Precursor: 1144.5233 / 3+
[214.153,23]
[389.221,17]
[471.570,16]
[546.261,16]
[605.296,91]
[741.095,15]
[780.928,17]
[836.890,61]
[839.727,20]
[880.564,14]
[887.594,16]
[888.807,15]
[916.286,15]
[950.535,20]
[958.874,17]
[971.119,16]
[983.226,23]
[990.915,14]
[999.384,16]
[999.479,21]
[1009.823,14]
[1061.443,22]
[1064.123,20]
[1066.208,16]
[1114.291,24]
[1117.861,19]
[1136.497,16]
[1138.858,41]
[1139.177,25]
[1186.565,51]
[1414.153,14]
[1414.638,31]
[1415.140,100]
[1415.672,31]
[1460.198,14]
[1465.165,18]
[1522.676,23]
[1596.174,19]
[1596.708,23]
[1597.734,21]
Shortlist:
- [+57.0215]-AIFDTPDEDPNYNPLPEERPGGFAWGEGQR [35%]
Neutral mass: 3430.548 Da
Assigned peaks:
[214.153,23] a2
[389.221,17] b3
[471.570,16] unknown
[546.261,16] y5
[605.296,91] b5
[741.095,15] unknown
[780.928,17] unknown
[836.890,61] y15(2+)
[839.727,20] unknown
[880.564,14] unknown
[887.594,16] unknown
[888.807,15] unknown
[916.286,15] unknown
[950.535,20] unknown
[958.874,17] unknown
[971.119,16] unknown
[983.226,23] unknown
[990.915,14] unknown
[999.384,16] unknown
[999.479,21] unknown
[1009.823,14] unknown
[1061.443,22] b9
[1064.123,20] unknown
[1066.208,16] unknown
[1114.291,24] unknown
[1117.861,19] unknown
[1136.497,16] unknown
[1138.858,41] prec-17(3+)
[1139.177,25] unknown
[1186.565,51] unknown
[1414.153,14] y25(2+)
[1414.638,31] unknown
[1415.140,100] unknown
[1415.672,31] unknown
[1460.198,14] unknown
[1465.165,18] unknown
[1522.676,23] unknown
[1596.174,19] unknown
[1596.708,23] unknown
[1597.734,21] unknown

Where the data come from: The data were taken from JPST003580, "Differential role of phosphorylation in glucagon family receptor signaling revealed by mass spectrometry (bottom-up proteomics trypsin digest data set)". The biological source of the sample is Homo sapiens. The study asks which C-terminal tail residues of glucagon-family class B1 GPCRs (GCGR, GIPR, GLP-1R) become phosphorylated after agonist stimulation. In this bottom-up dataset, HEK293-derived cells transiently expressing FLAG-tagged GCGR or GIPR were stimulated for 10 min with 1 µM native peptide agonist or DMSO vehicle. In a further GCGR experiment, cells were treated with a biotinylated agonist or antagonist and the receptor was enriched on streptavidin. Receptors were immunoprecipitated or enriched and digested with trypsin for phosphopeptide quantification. Sample details: strain: FreeStyle 293-F; material: cells; treatment: glucagon (1-29); dose: 1 µM; time: 10 min. Peptides were produced with trypsin as the protease.